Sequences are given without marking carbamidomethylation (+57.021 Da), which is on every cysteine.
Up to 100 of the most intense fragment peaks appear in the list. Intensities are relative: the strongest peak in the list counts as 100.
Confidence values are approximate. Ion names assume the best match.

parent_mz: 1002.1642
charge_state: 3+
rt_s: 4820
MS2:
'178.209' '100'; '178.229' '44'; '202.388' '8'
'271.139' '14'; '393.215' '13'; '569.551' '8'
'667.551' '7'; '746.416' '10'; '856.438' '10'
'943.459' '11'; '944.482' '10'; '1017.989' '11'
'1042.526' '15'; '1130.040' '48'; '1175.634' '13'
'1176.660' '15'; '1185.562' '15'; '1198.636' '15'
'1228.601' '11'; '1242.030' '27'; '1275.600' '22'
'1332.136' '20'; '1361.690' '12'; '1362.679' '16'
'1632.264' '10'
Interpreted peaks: 746.42 is b5, 856.44 is y7, 943.46 is y8, 1042.53 is y9, 1130.04 is y20^2+, 1185.56 is y21-NH3^2+, 1198.64 is y11, 1275.60 is y22^2+, 1332.14 is y23^2+, 1361.69 is y12
Assignment: VK[+114.0429]IYQPEGEEGWLYGVVSHQDSITR (90%)
Modifications: a diglycine remnant of ubiquitin on K2 | Explained intensity: 37% | Bonds covered: 8 of 24 | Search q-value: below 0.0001 | Protein: Lysine-specific demethylase 3B (KDM3B, Q7LBC6) | Taxon: Homo sapiens

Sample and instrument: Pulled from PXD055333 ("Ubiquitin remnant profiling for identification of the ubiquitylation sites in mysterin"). Sample: Homo sapiens. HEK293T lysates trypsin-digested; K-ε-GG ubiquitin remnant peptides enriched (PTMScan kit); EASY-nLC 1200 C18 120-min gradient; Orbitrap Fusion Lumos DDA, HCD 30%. The sample: strain: HEK293T; material: cells; genotype: mysterin RING finger mutant (H4014N) overexpression; extract: K-ε-GG ubiquitin remnant peptide enrichment. The protein sample was treated with trypsin for digestion. MS instrument: Orbitrap Fusion Lumos | fragmentation: HCD.